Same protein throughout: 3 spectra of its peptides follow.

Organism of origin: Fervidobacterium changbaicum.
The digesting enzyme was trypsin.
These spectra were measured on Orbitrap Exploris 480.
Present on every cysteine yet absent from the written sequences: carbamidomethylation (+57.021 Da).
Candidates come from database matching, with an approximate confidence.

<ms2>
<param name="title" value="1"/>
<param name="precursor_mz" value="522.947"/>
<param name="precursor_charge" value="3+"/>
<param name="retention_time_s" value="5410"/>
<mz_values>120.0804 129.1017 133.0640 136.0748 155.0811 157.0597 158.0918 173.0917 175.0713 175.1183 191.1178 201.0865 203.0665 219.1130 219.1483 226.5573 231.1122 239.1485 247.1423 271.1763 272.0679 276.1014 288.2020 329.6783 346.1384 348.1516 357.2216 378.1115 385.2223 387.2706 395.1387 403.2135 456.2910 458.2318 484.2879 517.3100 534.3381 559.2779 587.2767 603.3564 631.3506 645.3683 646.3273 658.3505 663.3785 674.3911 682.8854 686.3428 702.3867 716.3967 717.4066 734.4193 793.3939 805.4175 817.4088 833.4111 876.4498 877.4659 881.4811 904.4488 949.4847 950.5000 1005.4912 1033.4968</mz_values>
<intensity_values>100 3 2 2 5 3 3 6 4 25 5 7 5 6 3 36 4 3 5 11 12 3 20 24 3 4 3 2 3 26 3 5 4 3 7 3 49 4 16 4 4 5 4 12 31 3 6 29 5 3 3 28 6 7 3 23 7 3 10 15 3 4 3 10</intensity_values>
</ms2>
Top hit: SDVREVFAEFVIR (confidence 99%)
Identified fragments:
120.0804 immonium F
158.0918 y1-NH3
173.0917 internal AE-CO
175.0713 a2
175.1183 y1
191.1178 internal FA-CO
201.0865 internal AE
203.0665 b2
219.1130 internal FA
219.1483 internal VF-CO
247.1423 internal VF
271.1763 y2-NH3
288.2020 y2
348.1516 internal FAE
387.2706 y3
458.2318 b4
484.2879 internal VREV
517.3100 y4-NH3
534.3381 y4
559.2779 a5
587.2767 b5
645.3683 y5-H2O
658.3505 a6
663.3785 y5
682.8854 y11 2+
686.3428 b6
734.4193 y6
805.4175 a7
833.4111 b7
876.4498 a8
881.4811 y7
904.4488 b8
1005.4912 a9
1033.4968 b9

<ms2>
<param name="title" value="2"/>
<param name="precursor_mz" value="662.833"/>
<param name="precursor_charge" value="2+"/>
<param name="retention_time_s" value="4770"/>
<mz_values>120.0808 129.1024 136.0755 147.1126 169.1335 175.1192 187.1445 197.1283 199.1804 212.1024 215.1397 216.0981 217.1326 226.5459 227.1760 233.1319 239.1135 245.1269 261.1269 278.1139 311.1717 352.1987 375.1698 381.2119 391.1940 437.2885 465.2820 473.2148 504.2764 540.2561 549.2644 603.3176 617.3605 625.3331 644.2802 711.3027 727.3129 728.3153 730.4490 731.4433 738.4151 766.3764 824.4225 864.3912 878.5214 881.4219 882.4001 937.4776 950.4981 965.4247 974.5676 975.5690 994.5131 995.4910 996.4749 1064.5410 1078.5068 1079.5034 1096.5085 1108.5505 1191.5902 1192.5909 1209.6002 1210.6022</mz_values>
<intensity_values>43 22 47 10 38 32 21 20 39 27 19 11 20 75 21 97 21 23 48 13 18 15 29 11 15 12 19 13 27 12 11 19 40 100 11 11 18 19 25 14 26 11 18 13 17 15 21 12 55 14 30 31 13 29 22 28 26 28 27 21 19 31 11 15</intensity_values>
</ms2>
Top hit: M[Oxidation]INPDIPFSFK (confidence 99%)
Identified fragments:
120.0808 immonium F
129.1024 y1-H2O
147.1126 y1
197.1283 b2-CH4SO
233.1319 a2
261.1269 b2
311.1717 b3-CH4SO
375.1698 b3
381.2119 y3
625.3331 y5
738.4151 y6
950.4981 y8
1064.5410 y9

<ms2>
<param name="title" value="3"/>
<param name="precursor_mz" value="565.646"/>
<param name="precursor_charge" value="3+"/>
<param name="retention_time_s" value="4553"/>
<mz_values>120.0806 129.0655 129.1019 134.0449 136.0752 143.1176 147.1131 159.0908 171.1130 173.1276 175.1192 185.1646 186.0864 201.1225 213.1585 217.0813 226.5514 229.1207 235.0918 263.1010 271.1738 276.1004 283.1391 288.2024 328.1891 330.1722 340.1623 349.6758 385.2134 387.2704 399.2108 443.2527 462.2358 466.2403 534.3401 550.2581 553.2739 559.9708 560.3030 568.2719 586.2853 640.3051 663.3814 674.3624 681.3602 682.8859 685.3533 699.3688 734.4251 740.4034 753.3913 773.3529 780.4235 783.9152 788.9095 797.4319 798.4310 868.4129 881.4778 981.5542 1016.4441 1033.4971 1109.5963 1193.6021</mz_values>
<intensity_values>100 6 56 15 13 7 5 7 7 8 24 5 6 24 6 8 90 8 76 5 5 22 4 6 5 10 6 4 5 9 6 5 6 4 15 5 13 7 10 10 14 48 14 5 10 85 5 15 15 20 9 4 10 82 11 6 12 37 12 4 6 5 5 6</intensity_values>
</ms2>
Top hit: KSDVREVFAEFVIR (confidence 99%)
Identified fragments:
120.0806 immonium F
175.1192 y1
271.1738 y2-NH3
288.2024 y2
349.6758 b6-NH3 2+
387.2704 y3
399.2108 b7-NH3 2+
534.3401 y4
559.9708 precursor-NH3 3+
560.3030 precursor-NH3 3+ isotope
663.3814 y5
682.8859 y11 2+
734.4251 y6
740.4034 y12 2+
783.9152 y13 2+
881.4778 y7
1109.5963 y9

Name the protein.
Uncharacterized protein (CBS1_04195, A0ABX5QRE6).

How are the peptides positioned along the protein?
KSDVREVFAEFVIR (30-43), SDVREVFAEFVIR (31-43), MINPDIPFSFK (47-57).

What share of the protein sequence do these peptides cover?
25 of 124 residues; coverage 20%.